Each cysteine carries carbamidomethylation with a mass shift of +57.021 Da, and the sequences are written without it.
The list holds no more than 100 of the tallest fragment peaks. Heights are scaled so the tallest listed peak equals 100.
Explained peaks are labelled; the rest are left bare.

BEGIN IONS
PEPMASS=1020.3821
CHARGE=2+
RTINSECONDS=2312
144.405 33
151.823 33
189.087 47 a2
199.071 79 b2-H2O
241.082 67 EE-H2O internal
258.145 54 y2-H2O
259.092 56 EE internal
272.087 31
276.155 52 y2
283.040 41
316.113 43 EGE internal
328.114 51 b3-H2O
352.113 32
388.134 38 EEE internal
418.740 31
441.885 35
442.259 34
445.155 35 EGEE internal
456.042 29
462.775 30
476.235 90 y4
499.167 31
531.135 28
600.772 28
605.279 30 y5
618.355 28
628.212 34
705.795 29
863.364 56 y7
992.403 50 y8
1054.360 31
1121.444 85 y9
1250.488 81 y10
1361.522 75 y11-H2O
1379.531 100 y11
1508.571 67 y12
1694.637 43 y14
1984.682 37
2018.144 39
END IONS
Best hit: DTEGEEEEEEEEEAEEK
Conf.: near certain, 99%
Runners-up: nothing close
Modified residues: none | Mass error: -0.1 ppm | Explained intensity: 66% | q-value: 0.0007 | Taxon: Sparus aurata

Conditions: The sample under study is from Sparus aurata. Enzyme used for proteolysis: trypsin. Instrument | Q Exactive.